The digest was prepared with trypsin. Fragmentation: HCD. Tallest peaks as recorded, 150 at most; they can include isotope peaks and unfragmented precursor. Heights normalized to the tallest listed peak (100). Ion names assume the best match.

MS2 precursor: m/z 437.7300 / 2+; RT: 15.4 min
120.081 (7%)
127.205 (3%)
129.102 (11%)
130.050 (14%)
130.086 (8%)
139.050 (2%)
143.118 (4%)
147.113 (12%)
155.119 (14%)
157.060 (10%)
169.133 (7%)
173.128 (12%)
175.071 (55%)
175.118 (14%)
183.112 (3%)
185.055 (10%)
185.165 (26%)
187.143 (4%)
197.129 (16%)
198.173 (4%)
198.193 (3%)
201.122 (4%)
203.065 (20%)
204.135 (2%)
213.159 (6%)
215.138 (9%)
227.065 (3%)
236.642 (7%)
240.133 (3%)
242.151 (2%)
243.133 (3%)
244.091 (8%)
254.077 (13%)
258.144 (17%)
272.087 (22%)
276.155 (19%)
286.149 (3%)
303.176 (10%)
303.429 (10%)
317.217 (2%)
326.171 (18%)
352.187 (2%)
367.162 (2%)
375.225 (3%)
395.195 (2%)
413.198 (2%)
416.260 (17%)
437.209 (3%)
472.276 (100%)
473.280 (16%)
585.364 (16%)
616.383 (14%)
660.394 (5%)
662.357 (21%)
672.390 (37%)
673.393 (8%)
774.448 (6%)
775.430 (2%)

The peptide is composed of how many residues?
Residue count: 8.

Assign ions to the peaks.
129.10 y1-H2O+
130.09 y1-NH3+
147.11 y1+
169.13 int(PV-CO)
173.13 int(SL-CO)
175.07 a2+
183.11 int(SL-H2O)
185.06 b2-H2O+
197.13 int(PV)
201.12 int(SL)
203.07 b2+
236.64 y4++
258.14 y2-H2O+
272.09 b3-H2O+
276.16 y2+
326.17 int(PVE)
375.23 y3+
472.28 y4+
473.28 y4+ isotope
585.36 y5+
672.39 y6+
673.39 y6+ isotope

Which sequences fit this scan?
DSSLPVEK
Assignment confidence: confident

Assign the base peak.
The peak at m/z 472.276 belongs to y4+, i.e. the last 4 residues (PVEK), charge 1+.

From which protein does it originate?
DAZ-associated protein 1 (dazap1, A0A2B4S5S3), residues 163 to 170.

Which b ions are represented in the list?
b2.